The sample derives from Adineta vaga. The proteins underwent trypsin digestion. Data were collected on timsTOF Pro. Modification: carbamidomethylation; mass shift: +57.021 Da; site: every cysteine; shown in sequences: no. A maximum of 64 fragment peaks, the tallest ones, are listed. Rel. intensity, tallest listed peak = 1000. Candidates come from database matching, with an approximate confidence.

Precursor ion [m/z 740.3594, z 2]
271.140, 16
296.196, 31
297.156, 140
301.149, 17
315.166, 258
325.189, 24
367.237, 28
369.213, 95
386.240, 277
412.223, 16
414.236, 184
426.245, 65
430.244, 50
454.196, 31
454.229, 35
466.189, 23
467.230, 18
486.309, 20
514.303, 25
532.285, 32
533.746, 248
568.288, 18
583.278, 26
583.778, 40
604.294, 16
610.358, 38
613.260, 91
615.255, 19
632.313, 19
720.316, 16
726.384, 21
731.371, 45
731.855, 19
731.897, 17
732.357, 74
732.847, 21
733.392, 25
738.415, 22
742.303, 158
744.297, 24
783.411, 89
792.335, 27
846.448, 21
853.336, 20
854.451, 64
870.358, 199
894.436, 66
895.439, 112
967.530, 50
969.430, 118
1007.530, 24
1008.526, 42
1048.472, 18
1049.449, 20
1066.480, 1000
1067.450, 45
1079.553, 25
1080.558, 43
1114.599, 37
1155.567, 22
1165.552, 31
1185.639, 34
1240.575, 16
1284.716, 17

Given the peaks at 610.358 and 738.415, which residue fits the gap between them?
Gap 128.057: glutamine (Q), residue mass 128.059.

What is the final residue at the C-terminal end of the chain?
Arginine (R).

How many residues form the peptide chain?
The peptide has 12 residues.

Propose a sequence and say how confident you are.
ISNVPVQEFCMR (confidence 99%)

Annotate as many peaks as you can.
296.20 -> int VPV; 297.16 -> b3-H2O; 301.15 -> int SNV; 315.17 -> b3; 325.19 -> int PVQ; 386.24 -> a4; 414.24 -> b4; 454.23 -> int PVQE; 466.19 -> y3; 533.75 -> y8 2+; 583.28 -> y9 2+; 610.36 -> b6; 613.26 -> y4; 731.86 -> p-NH3 2+; 738.42 -> b7; 742.30 -> y5; 853.34 -> y6-NH3; 870.36 -> y6; 969.43 -> y7; 1048.47 -> y8-H2O; 1049.45 -> y8-NH3; 1066.48 -> y8; 1165.55 -> y9

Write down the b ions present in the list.
b3, b4, b6 and b7.

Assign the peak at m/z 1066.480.
Ion: y8. m/z: 1066.480. Corresponds to the last 8 residues (PVQEFCMR), charge 1+.

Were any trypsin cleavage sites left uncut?
It has none.